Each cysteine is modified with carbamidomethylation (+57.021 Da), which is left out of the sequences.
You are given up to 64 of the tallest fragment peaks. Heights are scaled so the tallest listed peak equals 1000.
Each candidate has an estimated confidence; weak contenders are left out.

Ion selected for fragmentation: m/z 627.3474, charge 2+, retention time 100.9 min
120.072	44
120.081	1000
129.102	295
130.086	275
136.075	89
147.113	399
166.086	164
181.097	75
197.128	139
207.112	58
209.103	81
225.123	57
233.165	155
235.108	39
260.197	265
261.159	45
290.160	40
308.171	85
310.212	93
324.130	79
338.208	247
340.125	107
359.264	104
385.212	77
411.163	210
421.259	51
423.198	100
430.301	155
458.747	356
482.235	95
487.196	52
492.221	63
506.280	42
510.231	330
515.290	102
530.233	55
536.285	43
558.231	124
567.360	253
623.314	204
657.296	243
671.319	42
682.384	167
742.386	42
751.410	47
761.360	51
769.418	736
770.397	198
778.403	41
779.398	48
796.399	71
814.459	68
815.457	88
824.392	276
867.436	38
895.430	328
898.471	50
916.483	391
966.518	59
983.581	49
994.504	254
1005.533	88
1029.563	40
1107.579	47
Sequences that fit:
* [Gln->pyro-Glu]-QLLFSDHAVLK: 0.99
Molecular formula: C59H92N14O16 | Cleavages seen: 9 of 10 | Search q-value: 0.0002
Assigned peaks:
Imm-F 120.08
y1-H2O 129.10
y1-NH3 130.09
y1 147.11
a2 197.13
b2-H2O 207.11
int. HA 209.10
b2 225.12
int. LF-CO 233.17
int. FS 235.11
y2 260.20
int. LF 261.16
int. HAV 308.17
a3 310.21
int. DHA 324.13
b3 338.21
int. SDH 340.13
y3 359.26
y7^2 385.21
int. SDHA 411.16
int. DHAV 423.20
y4 430.30
y8^2 458.75
int. FSDH 487.20
y9-H2O^2 506.28
y9^2 515.29
y5 567.36
y6 682.38
y7-H2O 751.41
y7 769.42
a7 796.40
b7 824.39
a8 867.44
b8 895.43
y8-H2O 898.47
y8 916.48
b9 994.50
y9 1029.56
b10 1107.58

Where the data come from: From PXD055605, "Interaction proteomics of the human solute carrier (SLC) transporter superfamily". Source organism: Homo sapiens. Doxycycline-induced (1 µg/mL, 24 h) tagged SLC in HEK 293 cells; NP-40 lysis, StrepTactin pulldown, SDS elution, SP3 trypsin/Lys-C digestion, C18 stage-tip; label-free nano-LC-MS/MS on Q Exactive with 50 cm C18 column. Recorded for this sample: strain: HEK 293 Jump In T-REx; material: cells; genotype: overexpression of strep-HA-tagged SLC15A3; treatment: doxycycline induction; dose: 1 µg/mL doxycycline; time: 24 h induction; medium: high-glucose DMEM with 10% FBS; extract: StrepTactin affinity purification. Protease: trypsin. These are HCD spectra acquired on Q Exactive.